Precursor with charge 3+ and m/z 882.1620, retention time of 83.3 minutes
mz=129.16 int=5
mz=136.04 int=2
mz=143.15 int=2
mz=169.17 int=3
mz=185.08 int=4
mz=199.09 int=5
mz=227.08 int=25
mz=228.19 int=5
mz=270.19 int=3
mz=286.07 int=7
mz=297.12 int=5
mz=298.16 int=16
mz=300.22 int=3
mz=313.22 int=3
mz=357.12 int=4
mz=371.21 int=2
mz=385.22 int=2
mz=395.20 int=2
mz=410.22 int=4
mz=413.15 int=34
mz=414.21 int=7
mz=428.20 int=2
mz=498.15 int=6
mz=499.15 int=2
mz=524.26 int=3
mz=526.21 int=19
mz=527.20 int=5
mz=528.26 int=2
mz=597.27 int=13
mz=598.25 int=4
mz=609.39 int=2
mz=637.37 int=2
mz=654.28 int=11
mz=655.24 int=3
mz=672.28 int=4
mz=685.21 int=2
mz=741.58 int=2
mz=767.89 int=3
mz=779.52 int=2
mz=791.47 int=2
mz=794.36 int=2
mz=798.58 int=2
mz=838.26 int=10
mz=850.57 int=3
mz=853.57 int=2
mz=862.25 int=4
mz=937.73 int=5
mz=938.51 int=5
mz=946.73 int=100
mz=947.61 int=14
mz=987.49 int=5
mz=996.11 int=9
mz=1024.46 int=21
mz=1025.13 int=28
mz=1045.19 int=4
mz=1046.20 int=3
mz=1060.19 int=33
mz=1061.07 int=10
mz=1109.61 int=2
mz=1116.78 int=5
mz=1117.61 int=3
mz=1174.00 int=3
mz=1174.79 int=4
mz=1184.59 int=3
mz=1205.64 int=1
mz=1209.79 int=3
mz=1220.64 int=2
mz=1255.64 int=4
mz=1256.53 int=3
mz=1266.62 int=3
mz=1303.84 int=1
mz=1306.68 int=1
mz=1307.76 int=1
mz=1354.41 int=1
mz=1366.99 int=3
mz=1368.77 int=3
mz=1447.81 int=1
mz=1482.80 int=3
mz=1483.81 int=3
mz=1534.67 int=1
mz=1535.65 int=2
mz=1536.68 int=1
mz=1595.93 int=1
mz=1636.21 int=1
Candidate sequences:
1. (+27.99)-VVADIAGVPAQINIAEVRKPELDAK, probability 85%
2. something else, probability 15%
Error: +1.7 ppm
Explained intensity: 64%
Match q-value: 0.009
Fragment ions: y17(2+) (946.73); b4 (413.15); y20(2+) (1060.19); b2 (227.08); y19(2+) (1024.46); b5 (526.21); b3 (298.16); b6 (597.27); b7 (654.28); y18(2+) (996.11); b4 M+1 (414.21); b5 M+1 (527.20); y8-18 (938.51); y21(2+) (1116.78); a2 (199.09); y6 (672.28); y11 (1255.64); b6 M+1 (598.25); y13 (1482.80); a3 (270.19); y13 M+1 (1483.81); y11 M+1 (1256.53); y23(2+) (1209.79); y12 (1368.77); b9 (850.57); y10 (1184.59); b4-18 (395.20); y4-18 (428.20); y15-18(2+) (853.57); y14(2+) (798.58); y14 (1595.93)

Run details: The proteins had been digested by trypsin. Mass spectrometer: Orbitrap Fusion. Fragmentation method: HCD. Fragment tolerance: 0.5 m/z.